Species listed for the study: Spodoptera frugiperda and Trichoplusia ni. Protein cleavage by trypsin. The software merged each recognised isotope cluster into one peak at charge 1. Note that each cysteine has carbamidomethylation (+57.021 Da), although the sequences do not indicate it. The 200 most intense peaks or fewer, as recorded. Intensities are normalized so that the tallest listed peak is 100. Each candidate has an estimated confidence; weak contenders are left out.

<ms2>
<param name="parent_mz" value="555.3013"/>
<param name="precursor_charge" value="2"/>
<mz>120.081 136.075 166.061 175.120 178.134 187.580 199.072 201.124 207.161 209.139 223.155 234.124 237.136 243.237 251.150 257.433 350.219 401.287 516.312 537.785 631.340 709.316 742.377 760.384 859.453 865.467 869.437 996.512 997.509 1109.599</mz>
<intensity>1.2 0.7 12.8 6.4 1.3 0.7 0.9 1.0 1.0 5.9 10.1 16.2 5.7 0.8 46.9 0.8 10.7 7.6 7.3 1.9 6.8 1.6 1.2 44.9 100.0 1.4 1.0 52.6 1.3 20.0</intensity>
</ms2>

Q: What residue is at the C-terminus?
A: It is arginine (R).

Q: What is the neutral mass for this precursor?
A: 1108.588 Da, calculated as (m/z − 1.00728) × 2.

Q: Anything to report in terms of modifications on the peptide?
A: The answer is no.

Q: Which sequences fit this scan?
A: LHVEDDILR (confident)

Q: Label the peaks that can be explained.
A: 175.120 [y1], 209.139 [int HV-28], 223.155 [a2], 237.136 [int HV], 251.150 [b2], 350.219 [b3], 401.287 [y3], 516.312 [y4], 631.340 [y5], 709.316 [b6], 742.377 [y6-18], 760.384 [y6], 859.453 [y7], 996.512 [y8], 997.509 [y8+i], 1109.599 [prec]

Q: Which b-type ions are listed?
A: b2, b3 and b6.